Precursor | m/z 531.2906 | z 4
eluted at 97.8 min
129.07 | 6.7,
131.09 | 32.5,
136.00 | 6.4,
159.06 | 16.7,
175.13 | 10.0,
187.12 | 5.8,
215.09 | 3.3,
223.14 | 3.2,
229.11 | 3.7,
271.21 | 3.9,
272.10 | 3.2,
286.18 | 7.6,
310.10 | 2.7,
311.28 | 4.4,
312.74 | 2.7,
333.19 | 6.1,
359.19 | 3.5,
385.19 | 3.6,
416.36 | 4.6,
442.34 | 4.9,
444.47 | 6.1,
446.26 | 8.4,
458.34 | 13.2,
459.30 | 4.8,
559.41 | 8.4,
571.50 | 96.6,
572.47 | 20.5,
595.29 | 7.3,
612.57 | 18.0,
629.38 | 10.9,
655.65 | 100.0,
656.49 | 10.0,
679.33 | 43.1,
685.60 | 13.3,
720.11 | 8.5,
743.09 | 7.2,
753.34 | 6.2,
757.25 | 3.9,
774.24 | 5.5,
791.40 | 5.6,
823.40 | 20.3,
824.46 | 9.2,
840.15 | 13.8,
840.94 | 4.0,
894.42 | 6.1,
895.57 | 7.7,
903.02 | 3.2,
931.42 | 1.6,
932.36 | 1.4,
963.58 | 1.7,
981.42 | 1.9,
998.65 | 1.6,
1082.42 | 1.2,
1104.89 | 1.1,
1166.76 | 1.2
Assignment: SAERPPDLDWRDLLGLLR
Match probability: 0.99
Elemental formula: C94H152N28O28
Calculated monoisotopic mass: 2121.1331 Da
Precursor mass error: +0.1 ppm
Bonds covered: 11 of 17
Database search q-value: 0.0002
Source protein: TRIO and F-actin-binding protein (Triobp, Q99KW3)
Precursor neutral mass: 2121.133 Da
Fragment assignments:
129.07 | 6.7 [n/a],
131.09 | 32.5 [a2],
136.00 | 6.4 [n/a],
159.06 | 16.7 [n/a],
175.13 | 10.0 [y1],
187.12 | 5.8 [n/a],
215.09 | 3.3 [n/a],
223.14 | 3.2 [n/a],
229.11 | 3.7 [n/a],
271.21 | 3.9 [n/a],
272.10 | 3.2 [n/a],
286.18 | 7.6 [y5 2+],
310.10 | 2.7 [n/a],
311.28 | 4.4 [n/a],
312.74 | 2.7 [n/a],
333.19 | 6.1 [n/a],
359.19 | 3.5 [n/a],
385.19 | 3.6 [n/a],
416.36 | 4.6 [n/a],
442.34 | 4.9 [n/a],
444.47 | 6.1 [n/a],
446.26 | 8.4 [n/a],
458.34 | 13.2 [y4],
459.30 | 4.8 [y4 isotope],
559.41 | 8.4 [n/a],
571.50 | 96.6 [y5 or y9 2+],
572.47 | 20.5 [n/a],
595.29 | 7.3 [n/a],
612.57 | 18.0 [y15 3+ or b16 3+],
629.38 | 10.9 [n/a],
655.65 | 100.0 [y16 3+],
656.49 | 10.0 [n/a],
679.33 | 43.1 [y17 3+],
685.60 | 13.3 [y11 2+],
720.11 | 8.5 [b12 2+],
743.09 | 7.2 [y12 2+],
753.34 | 6.2 [b7],
757.25 | 3.9 [n/a],
774.24 | 5.5 [n/a],
791.40 | 5.6 [y13 2+],
823.40 | 20.3 [n/a],
824.46 | 9.2 [n/a],
840.15 | 13.8 [y14 2+],
840.94 | 4.0 [n/a],
894.42 | 6.1 [n/a],
895.57 | 7.7 [n/a],
903.02 | 3.2 [n/a],
931.42 | 1.6 [n/a],
932.36 | 1.4 [n/a],
963.58 | 1.7 [n/a],
981.42 | 1.9 [b9],
998.65 | 1.6 [n/a],
1082.42 | 1.2 [n/a],
1104.89 | 1.1 [n/a],
1166.76 | 1.2 [n/a]

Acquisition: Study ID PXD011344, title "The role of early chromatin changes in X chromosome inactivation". The sample comes from Mus musculus. The sample: strain: TX1072 female embryonic stem cell line or derived clone; material: embryonic stem cell nuclear extract; extract: anti-FLAG immunoprecipitation, on-bead digest. Proteolysis: trypsin. The spectra come from Orbitrap Fusion, and fragmentation was by HCD. Fragment masses are of low resolution, good to about 0.5 m/z.